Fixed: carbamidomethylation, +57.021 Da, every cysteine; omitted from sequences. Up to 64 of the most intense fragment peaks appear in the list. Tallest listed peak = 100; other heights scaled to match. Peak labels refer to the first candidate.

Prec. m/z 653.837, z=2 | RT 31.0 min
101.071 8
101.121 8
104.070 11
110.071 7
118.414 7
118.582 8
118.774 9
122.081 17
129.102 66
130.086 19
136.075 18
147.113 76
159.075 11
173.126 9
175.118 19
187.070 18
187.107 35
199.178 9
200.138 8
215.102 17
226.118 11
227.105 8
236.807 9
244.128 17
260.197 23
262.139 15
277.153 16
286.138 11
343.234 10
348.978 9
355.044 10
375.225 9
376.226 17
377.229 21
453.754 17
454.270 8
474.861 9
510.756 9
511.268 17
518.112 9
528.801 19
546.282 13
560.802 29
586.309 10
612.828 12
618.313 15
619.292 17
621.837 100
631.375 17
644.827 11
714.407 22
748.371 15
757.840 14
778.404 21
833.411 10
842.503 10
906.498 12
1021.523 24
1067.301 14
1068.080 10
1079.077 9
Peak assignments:
147.113  y_1 +K
260.197  y_2 +I
631.375  y_6
778.404  y_7 +M[Oxidation]
906.498  y_8 +K
453.754  y_8^2+
1021.523  y_9 +D
511.268  y_9^2+
560.802  y_10^2+ +V
618.313  y_11^2+ +D
187.070  b_2 +AD
286.138  b_3 +V
129.102  y_1-18
130.086  y_1-17
714.407  y_7-64
842.503  y_8-64
528.801  y_10-64^2+
159.075  a_2
621.837  p-64^2+
644.827  p-18^2+
Rank 1: ADVDKM[Oxidation]SNGLIK
Est. probability: 0.99
Could also be: none found
Chemical formula: C54H95N15O20S
Backbone bonds with an ion: 8 of 11
From protein: Elongation factor G, chloroplastic (AXG93_4577s1040, A0A176W5Y1)
Location: 511-522
Observed mass: 1305.659 Da
Residues whose order the peaks leave open: S7-L10

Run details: Source organism: Marchantia polymorpha. Recorded for this sample: run type: fraction series; material: thallus with rhizoids; pooled conditions: Tak-1, Tak-2, Mpfer-1, Mpmri-1; extract: strong cation exchange fractionation; fraction: SCX fraction 6. The proteins had been digested by trypsin. The mass spectrometer used was Q Exactive Plus, with HCD as the fragmentation method.